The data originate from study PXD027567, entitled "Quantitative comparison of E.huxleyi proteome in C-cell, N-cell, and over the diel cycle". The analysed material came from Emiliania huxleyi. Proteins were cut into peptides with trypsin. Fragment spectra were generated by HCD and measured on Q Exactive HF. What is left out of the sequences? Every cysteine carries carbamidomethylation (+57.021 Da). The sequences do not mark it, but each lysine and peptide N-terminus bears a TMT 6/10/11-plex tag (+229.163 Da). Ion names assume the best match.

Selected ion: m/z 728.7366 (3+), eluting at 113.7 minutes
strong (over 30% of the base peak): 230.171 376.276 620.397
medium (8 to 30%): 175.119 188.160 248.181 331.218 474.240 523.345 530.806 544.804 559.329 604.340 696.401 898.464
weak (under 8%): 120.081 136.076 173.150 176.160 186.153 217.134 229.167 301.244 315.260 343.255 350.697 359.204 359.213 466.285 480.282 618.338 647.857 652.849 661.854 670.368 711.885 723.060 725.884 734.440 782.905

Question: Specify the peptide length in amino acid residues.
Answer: Its length is 12 residues.

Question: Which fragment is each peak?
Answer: {"120.08": "Imm-F", "230.17": "whole tag", "331.22": "a1", "359.21": "b1", "376.28": "y1", "474.24": "b2", "480.28": "b4^2", "523.35": "y2", "544.80": "b5^2", "618.34": "b6^2", "620.40": "y3", "652.85": "b7-18^2", "661.85": "b7^2", "723.06": "precursor-17^3", "725.88": "b8^2", "734.44": "y4", "782.91": "b9^2"}

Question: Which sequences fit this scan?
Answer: EDKQEFSQNPFK (0.99)

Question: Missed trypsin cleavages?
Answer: 1 (after K3).

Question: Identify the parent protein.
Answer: PDZ domain-containing protein (EHUX00137_LOCUS1011, A0A7S3RFE6), residues 228 to 239 (other genes whose proteins hold it: 1).

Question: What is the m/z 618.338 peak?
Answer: m/z 618.338 is b6^2: the first 6 residues (EDKQEF), charge 2+.